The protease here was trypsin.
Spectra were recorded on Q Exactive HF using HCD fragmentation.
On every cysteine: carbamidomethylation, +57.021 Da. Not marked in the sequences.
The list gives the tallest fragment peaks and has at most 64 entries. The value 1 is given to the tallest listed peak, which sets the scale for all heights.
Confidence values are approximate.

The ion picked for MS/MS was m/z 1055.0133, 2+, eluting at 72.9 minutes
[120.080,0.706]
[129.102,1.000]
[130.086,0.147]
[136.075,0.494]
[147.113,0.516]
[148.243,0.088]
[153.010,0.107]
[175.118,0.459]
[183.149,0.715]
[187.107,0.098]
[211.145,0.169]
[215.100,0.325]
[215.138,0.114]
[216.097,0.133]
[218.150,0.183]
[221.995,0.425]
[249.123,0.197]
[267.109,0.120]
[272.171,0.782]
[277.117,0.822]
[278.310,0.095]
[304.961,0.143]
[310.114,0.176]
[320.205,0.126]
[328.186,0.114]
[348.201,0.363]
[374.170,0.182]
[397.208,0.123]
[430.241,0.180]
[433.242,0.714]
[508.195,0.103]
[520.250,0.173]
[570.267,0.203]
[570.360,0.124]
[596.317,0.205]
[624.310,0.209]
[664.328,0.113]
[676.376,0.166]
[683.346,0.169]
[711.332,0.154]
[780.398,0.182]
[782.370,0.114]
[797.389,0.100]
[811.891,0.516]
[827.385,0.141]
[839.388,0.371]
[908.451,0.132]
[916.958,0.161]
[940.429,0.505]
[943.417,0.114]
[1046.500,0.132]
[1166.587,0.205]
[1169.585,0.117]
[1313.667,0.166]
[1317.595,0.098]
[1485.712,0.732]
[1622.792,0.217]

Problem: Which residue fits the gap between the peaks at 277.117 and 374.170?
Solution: The separation is 97.053, consistent with proline (P) at residue mass 97.053.

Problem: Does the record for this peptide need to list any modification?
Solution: None.

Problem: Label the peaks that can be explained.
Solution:
120.080 → F immonium
129.102 → y1-H2O
130.086 → y1-NH3
136.075 → Y immonium
147.113 → y1
183.149 → internal PI-CO
211.145 → internal PI
215.138 → internal LT
216.097 → internal NT
218.150 → y2
249.123 → a2
277.117 → b2
310.114 → internal HGD
348.201 → internal PIH
374.170 → b3
433.242 → y4
520.250 → internal PIHGD
596.317 → a5
624.310 → b5
664.328 → b12 2+
711.332 → y6
782.370 → y7
811.891 → y15 2+
839.388 → y8
908.451 → y17-NH3 2+
916.958 → y17 2+
940.429 → y9
943.417 → b8
1046.500 → precursor-NH3 2+
1166.587 → y11
1169.585 → b10
1313.667 → y12
1485.712 → y14
1622.792 → y15

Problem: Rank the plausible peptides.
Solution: FEPIHGDFLLTGAYDNTAK
ID confidence: 99%
Lower-ranked matches: none

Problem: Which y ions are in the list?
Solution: y1, y2, y4, y6, y7, y8, y9, y11, y12, y14, y15 and y17.

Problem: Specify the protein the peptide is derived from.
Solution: U4/U6 small nuclear ribonucleoprotein Prp4 (Prpf4, Q9DAW6), residues 456 to 474.

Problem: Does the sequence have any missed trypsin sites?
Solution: Missed cleavages: none.